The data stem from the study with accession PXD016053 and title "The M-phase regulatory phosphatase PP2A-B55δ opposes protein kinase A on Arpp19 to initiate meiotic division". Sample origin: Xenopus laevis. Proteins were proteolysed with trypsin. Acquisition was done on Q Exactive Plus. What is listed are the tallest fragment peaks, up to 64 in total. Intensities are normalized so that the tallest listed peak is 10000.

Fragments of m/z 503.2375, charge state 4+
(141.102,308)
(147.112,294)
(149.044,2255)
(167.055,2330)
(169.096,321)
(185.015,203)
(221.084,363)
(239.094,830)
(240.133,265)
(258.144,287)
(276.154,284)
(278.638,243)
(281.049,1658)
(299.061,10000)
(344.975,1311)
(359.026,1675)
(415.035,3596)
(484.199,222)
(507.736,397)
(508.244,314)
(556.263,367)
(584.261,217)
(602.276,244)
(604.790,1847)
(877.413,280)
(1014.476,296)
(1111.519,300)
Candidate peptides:
1. KEENTEAPPHELTEEEK - 99%
Elemental formula: C84H132N22O35
Calculated monoisotopic mass: 2008.9225 Da
Error: -0.8 ppm
Precursor neutral mass: 2008.921 Da
Peak annotations:
  147.112 y1
  240.133 b2-H2O
  258.144 b2
  276.154 y2
  484.199 b4-NH3
  507.736 y8++
  556.263 y9++
  584.261 b5-H2O
  602.276 b5
  604.790 y10++
  877.413 y7
  1014.476 y8
  1111.519 y9